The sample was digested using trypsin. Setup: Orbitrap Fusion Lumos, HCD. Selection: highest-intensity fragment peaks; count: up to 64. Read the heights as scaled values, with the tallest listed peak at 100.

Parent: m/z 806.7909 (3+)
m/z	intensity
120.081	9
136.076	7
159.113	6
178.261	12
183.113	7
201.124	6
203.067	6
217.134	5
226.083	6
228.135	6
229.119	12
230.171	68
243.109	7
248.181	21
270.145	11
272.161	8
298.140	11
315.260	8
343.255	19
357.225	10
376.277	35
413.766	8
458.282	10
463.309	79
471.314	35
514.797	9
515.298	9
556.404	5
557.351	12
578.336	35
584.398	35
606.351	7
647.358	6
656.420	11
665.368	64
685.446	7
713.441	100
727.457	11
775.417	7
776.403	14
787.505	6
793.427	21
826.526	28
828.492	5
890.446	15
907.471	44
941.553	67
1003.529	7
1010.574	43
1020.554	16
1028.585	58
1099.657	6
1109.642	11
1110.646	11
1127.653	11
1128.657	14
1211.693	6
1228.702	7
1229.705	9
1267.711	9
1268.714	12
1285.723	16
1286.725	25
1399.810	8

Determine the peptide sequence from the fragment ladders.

The precursor m/z of 806.7909 at charge 3+ translates to a neutral mass of 2417.351 Da.

y-ion series, C-terminus onward, starting at 19.018 (water plus a proton):
y1 376.277: +357.259 = K(+229.16)
y2 463.309: +87.032 = S
y3 578.336: +115.027 = D
y4 665.368: +87.032 = S
y5 793.427: +128.059 = Q
y6 907.471: +114.044 = N
y7 1020.554: +113.083 = L/I
The whole peptide (MH+) lies 1397.80 above the last y ion, matching a gap that this step does not resolve

b fragments, read from the N-terminus, starting with one proton (1.007):
b1 343.255: +342.248 = L/I with the terminal +229.16
b2 471.314: +128.059 = Q
b3 584.398: +113.084 = L/I
b4 713.441: +129.043 = E
b5 826.526: +113.085 = L/I
b6 941.553: +115.027 = D
b7 1028.585: +87.032 = S
b8 1127.653: +99.068 = V
b9 1228.702: +101.049 = T
b10 1285.723: +57.021 = G

Joining the ladders at b 1285.723 and y 1020.554: 113.09 = L/I

Matched to (+229.16)-LQLELDSVTGLLNQSDSK(+229.16), 2417.342 Da calc. The masses do not tell L from I, so that choice is not read from the ladders.

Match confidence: 99%
Fragment annotation:
m/z 376.277: y1
m/z 463.309: y2
m/z 578.336: y3
m/z 665.368: y4
m/z 793.427: y5
m/z 907.471: y6
m/z 1020.554: y7
m/z 343.255: b1
m/z 471.314: b2
m/z 584.398: b3
m/z 713.441: b4
m/z 826.526: b5
m/z 941.553: b6
m/z 1028.585: b7
m/z 1127.653: b8
m/z 1228.702: b9
m/z 1285.723: b10
m/z 647.358: y4-H2O
m/z 775.417: y5-H2O
m/z 776.403: y5-NH3
m/z 890.446: y6-NH3
m/z 1003.529: y7-NH3
m/z 1010.574: b7-H2O
m/z 1109.642: b8-H2O
m/z 1267.711: b10-H2O
m/z 315.260: a1
m/z 556.404: a3
m/z 685.446: a4
m/z 1099.657: a8
m/z 183.113: internal-VT-H2O
m/z 201.124: internal-VT
m/z 203.067: internal-DS
m/z 228.135: internal-LN
m/z 229.119: internal-LD
m/z 243.109: internal-NQ
m/z 272.161: internal-TGL
m/z 230.171: cleaved tag
m/z 1110.646: b8-H2O M+1
m/z 1128.657: b8 M+1
m/z 1229.705: b9 M+1
m/z 1268.714: b10-H2O M+1
m/z 1286.725: b10 M+1